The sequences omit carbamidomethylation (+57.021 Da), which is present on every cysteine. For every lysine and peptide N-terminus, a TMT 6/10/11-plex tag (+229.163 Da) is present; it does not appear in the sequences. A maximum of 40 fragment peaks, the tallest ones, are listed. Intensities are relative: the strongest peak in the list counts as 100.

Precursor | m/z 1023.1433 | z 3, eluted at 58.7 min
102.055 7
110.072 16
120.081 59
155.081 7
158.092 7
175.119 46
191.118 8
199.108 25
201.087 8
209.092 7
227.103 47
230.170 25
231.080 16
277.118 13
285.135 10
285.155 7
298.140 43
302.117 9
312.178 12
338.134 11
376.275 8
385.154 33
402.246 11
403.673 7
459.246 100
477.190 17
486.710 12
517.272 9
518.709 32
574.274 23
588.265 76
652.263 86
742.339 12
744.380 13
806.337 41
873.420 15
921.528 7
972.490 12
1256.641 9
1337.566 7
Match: M(ox)CDPGM(ox)TAFEPEALGNLVEGLDFHR
Assignment confidence: 0.90
Modifications: oxidation on M1 and oxidation on M6; Precursor mass error: -0.2 ppm; Intensity explained: 81%; Protein match: Calcium/calmodulin-dependent protein kinase type II subunit alpha (Camk2a, P11798); Residues: 372-396; Measured neutral mass: 3066.408 Da; Residues the ladder does not order: M1-D3, P4-G5, M6-L14, G15-L17, G20-L21
Peak annotations: {"102.06": "immonium E", "110.07": "immonium H", "120.08": "immonium F", "155.08": "int. PG", "158.09": "y1-NH3", "175.12": "y1", "199.11": "int. EP-CO", "201.09": "int. EA", "209.09": "int. EP-H2O", "227.10": "int. EP", "230.17": "cleaved tag", "277.12": "int. FE", "285.14": "int. FH", "285.16": "int. LGN", "298.14": "int. PEA", "302.12": "int. PGM(ox)", "312.18": "y2", "459.25": "y3", "574.27": "y4", "588.27": "b3-CH4SO", "652.26": "b3", "742.34": "b5-CH4SO", "744.38": "y6", "806.34": "b5", "873.42": "y7", "972.49": "y8", "1256.64": "y11", "1337.57": "b10-CH4SO"}

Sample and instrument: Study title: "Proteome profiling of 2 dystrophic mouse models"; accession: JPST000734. Taxon: Mus musculus. Sample conditions: strain: C57BL/6 background; material: tibialis anterior muscle; health: mixed: healthy and Duchenne muscular dystrophy models; time: 16 weeks of age; multiplexed genotypes: wild type, mdx, mdx52 (3 mice each); fraction: IEF fraction 17. The proteins had been digested by trypsin. Data were collected with HCD fragmentation on Q Exactive.